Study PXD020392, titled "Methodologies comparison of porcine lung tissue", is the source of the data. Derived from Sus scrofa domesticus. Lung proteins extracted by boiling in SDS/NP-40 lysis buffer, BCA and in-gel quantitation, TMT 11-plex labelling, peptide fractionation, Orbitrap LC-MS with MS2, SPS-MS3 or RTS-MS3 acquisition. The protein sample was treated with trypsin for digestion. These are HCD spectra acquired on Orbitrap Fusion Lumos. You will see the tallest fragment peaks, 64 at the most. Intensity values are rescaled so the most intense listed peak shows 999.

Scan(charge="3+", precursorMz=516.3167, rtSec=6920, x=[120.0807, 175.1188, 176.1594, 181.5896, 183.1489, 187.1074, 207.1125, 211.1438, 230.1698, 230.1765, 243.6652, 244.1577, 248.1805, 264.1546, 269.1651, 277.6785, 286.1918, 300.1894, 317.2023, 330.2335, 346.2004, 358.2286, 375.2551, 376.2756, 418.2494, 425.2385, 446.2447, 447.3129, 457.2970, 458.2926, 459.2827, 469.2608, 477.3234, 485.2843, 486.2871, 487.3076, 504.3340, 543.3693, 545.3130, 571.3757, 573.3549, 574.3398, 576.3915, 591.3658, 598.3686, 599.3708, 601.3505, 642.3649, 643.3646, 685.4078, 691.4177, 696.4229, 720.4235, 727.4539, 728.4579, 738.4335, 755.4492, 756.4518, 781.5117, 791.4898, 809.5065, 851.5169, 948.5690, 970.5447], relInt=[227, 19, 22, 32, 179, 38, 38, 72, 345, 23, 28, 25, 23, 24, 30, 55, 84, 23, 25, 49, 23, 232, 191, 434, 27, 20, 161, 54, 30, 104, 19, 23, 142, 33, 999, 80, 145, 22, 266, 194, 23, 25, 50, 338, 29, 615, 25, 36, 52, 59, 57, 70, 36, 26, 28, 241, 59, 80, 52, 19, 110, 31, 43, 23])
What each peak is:
376.2756	y(1) +K(tmt)
504.3340	y(2) +Q
591.3658	y(3) +S
738.4335	y(4) +F
851.5169	y(5) +I
948.5690	y(6) +P
358.2286	b(1) +(tmt)-Q
486.2871	b(2) +Q
599.3708	b(3) +I
696.4229	b(4) +P
809.5065	b(5) +I
487.3076	y(2)-NH3
244.1577	y(2)-NH3^2
573.3549	y(3)-H2O
574.3398	y(3)-NH3
720.4235	y(4)-H2O
469.2608	b(2)-NH3
791.4898	b(5)-H2O
330.2335	a(1)
458.2926	a(2)
571.3757	a(3)
781.5117	a(5)
183.1489	int. IP-CO
211.1438	int. IP
120.0807	immonium F
230.1698	intact tag
Best candidate: (tmt)-QQIPIFSQK(tmt)
Conf.: very high
Could also be: n/a
Modifications: a TMT 6/10/11-plex tag on the N-terminus and a TMT 6/10/11-plex tag on K9 | Theoretical neutral mass: 1545.9285 Da | Mass error: -0.1 ppm | Backbone bonds with an ion: 8 of 8 | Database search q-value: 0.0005
Probably mixed in: (tmt)-SEVPLVDVTK(tmt) (3+), giving b(2) 446.2447, y(2) 477.3234, b(3) 545.3130, y(3) 576.3915, b(4) 642.3649, y(4) 691.4177, b(5) 755.4492